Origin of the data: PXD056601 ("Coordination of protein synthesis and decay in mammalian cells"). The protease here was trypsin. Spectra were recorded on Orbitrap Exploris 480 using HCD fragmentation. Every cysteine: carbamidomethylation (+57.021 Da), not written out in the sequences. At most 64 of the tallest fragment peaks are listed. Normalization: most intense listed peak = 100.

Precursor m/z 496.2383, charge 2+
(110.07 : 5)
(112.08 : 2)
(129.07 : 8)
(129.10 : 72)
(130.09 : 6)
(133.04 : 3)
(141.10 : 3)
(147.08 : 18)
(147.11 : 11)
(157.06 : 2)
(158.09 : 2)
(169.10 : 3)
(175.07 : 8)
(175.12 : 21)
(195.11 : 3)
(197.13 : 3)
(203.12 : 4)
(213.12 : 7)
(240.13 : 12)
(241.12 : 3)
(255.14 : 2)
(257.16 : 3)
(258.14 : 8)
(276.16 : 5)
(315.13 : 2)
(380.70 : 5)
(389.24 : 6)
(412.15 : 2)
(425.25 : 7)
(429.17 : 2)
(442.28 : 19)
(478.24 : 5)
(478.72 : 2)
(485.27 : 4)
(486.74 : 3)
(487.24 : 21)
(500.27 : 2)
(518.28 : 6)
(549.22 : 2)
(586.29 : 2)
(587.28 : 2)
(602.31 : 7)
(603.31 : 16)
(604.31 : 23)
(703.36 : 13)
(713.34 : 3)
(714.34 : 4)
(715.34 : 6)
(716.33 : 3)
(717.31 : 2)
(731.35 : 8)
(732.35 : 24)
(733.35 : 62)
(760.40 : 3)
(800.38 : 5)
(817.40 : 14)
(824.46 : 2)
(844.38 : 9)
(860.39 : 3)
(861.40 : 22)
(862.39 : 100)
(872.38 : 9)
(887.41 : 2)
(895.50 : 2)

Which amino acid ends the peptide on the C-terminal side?
K, that is, lysine.

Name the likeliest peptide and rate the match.
* SSNGQELEK [very strong]

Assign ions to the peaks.
129.10 = y_1-H2O, 130.09 = y_1-NH3, 147.08 = a_2, 147.11 = y_1, 157.06 = b_2-H2O, 175.07 = b_2, 258.14 = y_2-H2O, 276.16 = y_2, 389.24 = y_3, 429.17 = internal NGQE, 487.24 = p-H2O²⁺, 500.27 = y_4-H2O, 518.28 = y_4, 703.36 = y_6, 716.33 = b_7, 800.38 = y_7-NH3, 817.40 = y_7, 887.41 = y_8-NH3
Probable second peptide in the scan: KEECPAVR (2+, m/z 494.75): 175.12 = y_1, 442.28 = y_4, 602.31 = y_5, 731.35 = y_6, 860.39 = y_7